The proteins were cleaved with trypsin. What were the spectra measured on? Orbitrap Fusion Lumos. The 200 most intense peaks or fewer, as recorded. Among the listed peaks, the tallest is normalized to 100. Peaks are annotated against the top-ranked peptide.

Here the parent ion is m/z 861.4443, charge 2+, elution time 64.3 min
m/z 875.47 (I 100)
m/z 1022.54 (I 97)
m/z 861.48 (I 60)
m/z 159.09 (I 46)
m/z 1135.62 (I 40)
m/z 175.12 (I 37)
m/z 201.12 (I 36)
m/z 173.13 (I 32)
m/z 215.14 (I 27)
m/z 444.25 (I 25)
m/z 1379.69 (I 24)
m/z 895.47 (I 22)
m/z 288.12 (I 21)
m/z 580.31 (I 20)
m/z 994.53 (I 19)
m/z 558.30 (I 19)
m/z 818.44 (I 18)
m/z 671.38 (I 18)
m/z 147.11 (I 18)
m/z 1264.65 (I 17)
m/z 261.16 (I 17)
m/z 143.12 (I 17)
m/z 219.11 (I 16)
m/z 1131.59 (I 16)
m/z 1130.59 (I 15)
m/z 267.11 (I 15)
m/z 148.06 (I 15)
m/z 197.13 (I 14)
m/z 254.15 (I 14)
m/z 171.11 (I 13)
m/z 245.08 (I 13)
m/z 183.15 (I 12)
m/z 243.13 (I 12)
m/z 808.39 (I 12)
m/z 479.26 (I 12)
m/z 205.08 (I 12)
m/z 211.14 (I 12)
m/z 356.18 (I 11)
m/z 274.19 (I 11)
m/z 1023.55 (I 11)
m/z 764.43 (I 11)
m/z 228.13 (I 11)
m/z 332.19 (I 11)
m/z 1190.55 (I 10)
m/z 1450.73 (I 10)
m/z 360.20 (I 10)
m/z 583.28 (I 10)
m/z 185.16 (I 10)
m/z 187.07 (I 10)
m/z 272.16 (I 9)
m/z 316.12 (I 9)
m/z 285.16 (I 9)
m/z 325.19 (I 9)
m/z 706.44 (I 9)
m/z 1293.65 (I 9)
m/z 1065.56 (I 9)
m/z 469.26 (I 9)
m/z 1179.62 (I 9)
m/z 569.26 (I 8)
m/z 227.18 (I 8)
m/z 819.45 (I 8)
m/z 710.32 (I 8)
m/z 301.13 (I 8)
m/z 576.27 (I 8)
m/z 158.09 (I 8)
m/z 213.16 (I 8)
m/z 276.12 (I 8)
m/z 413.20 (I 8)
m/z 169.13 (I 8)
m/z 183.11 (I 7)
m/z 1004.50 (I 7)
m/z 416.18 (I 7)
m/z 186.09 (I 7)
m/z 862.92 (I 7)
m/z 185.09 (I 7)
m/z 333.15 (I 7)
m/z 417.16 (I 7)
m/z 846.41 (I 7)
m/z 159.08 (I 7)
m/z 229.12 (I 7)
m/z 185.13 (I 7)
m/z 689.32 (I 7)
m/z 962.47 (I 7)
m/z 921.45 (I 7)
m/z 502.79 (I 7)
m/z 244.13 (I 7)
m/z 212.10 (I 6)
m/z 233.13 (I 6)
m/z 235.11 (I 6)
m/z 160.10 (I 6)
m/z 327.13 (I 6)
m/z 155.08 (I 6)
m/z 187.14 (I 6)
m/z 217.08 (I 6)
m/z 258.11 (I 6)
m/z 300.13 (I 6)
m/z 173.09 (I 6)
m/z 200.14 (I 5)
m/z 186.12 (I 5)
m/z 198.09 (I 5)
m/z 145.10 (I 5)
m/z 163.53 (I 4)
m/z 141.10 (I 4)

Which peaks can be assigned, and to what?
a2: 143.12
y1-17: 158.09
b2: 171.11
y1: 175.12
b3-18: 254.15
b3: 272.16
internal TAD: 288.12
b4-18: 325.19
internal TADE: 417.16
y4: 444.25
y5: 558.30
b6-18: 569.26
y6: 671.38
y7: 818.44
y7+i: 819.45
y8: 875.47
y9: 1022.54
y9+i: 1023.55
y10: 1135.62
y11: 1264.65
y12: 1379.69
y13: 1450.73

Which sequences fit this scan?
AVTADELFGFINPATR
Match confidence: 0.99